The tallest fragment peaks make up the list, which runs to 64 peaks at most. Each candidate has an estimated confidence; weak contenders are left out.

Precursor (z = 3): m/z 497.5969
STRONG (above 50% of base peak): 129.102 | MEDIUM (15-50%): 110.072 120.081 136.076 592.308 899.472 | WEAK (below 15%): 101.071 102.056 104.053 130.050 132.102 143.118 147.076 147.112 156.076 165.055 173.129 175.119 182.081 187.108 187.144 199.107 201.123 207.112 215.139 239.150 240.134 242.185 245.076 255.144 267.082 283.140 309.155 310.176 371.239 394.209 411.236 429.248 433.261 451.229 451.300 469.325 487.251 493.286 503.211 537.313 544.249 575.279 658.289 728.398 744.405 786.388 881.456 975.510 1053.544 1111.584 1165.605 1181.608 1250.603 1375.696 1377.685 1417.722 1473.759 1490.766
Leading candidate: LKNHKYDPGQKY (99%)
Elemental formula: C68H103N19O19 | Mass error: +0.7 ppm | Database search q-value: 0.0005 | From protein: Gastricsin (Pgc, Q9D7R7) | Residues: 43-54 | Protein's organism: Mus musculus
Ion assignments: {"101.071": "Q immonium", "110.072": "H immonium", "136.076": "Y immonium", "147.076": "y2-NH3++", "182.081": "y1", "242.185": "b2", "283.140": "int PGQ", "310.176": "y2", "411.236": "int PGQK", "493.286": "b4", "544.249": "int HKYD", "575.279": "y5-NH3", "592.308": "y5", "881.456": "b7-H2O", "899.472": "b7", "1053.544": "b9", "1181.608": "b10", "1377.685": "y11", "1490.766": "parent"}

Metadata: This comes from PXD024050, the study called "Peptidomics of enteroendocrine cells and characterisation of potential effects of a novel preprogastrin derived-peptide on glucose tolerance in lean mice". Organism of origin: Mus musculus. Prep note: protease digestion skipped. Mass spectrometer: Q Exactive.